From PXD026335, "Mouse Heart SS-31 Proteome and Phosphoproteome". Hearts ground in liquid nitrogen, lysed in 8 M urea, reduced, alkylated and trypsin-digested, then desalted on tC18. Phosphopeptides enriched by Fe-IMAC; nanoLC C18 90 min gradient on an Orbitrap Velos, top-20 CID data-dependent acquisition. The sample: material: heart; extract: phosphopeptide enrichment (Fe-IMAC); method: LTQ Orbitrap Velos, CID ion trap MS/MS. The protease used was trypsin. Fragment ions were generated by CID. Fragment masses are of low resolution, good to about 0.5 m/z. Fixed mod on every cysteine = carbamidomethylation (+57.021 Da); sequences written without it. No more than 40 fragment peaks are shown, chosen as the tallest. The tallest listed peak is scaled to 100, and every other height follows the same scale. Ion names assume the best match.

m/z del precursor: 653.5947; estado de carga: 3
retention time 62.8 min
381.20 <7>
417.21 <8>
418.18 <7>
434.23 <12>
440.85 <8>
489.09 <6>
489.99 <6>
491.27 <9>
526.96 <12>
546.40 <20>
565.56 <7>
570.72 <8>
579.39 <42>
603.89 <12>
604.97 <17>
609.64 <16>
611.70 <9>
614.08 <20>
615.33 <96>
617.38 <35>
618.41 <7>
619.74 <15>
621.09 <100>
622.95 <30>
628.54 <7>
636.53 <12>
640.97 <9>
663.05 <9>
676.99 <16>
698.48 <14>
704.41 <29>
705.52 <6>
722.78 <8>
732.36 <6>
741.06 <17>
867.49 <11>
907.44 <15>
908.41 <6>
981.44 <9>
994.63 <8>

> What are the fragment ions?
y3: 417.21
y4: 546.40
y5: 617.38
y6: 704.41
y7: 867.49
y7²⁺: 434.23
y8: 981.44
y8²⁺: 491.27
y9²⁺: 526.96
y11²⁺: 676.99
y12²⁺: 741.06
b7: 907.44
b8²⁺: 489.99
b10²⁺: 628.54
b4-H3PO4: 381.20
b8-H3PO4²⁺: 440.85
b10-H3PO4²⁺: 579.39
b11-H3PO4²⁺: 622.95
b11-H2O²⁺: 663.05
b12-H2O²⁺: 698.48
b13-H3PO4²⁺: 722.78
precursor-H3PO4³⁺: 621.09
y5 iso1: 618.41
y6 iso1: 705.52
b7 iso1: 908.41

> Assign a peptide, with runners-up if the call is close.
[Gln->pyro-Glu]-QAS[Phospho]EQNWANYSAEQNR, probability 99%

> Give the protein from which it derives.
Gap junction alpha-1 protein (Gja1, P23242), residues 304 to 319.

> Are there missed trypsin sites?
No missed cleavages.